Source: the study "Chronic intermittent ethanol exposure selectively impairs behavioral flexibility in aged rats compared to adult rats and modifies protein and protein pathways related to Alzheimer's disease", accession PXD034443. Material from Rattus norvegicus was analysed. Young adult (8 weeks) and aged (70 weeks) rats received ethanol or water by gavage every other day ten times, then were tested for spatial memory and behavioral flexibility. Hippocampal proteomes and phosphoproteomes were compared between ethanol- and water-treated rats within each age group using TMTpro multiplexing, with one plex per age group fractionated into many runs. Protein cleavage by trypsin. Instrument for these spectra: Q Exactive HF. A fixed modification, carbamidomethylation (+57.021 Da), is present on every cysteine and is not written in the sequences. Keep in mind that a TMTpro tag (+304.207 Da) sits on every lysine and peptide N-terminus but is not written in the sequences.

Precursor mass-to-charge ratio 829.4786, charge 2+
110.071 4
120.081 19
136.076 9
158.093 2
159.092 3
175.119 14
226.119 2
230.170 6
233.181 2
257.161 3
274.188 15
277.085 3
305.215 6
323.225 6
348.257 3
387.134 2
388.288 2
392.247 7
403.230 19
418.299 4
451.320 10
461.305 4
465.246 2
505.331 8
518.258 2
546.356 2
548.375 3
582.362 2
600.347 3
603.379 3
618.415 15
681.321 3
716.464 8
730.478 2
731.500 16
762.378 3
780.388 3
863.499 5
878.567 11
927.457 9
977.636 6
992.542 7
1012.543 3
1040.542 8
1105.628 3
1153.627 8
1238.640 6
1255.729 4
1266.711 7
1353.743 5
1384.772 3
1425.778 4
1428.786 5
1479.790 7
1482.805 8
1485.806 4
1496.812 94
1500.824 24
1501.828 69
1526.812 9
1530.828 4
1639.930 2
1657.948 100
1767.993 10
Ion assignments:
y1 +R 175.119
y2 +V 274.188
y3 +E 403.230
y4 +D 518.258
y5 +Y 681.321
y6 +V 780.388
y7 +F 927.457
y8 +I 1040.542
y9 +L 1153.627
y10 +L 1266.711
b1 +S 392.247
b2 +L 505.331
b3 +L 618.415
b4 +I 731.500
b5 +F 878.567
b6 +V 977.636
b8 +YD 1255.729
b9 +E 1384.772
y1-NH3 158.093
y2-NH3 257.161
y6-H2O 762.378
parent 1657.948
immonium F 120.081
immonium Y 136.076
intact tag 305.215
Possible peptides:
  SLLIFVYDEVR (near certain, 99%)
Elemental formula: C72[13C]7H125N15[15N]2O21; Calculated mass: 1656.9411 Da; Precursor error: +0.9 ppm; Matched intensity: 47%; Cleavages seen: 10 of 10; Protein's organism: Rattus norvegicus; Observed mass: 1656.943 Da; Order taken from the database: none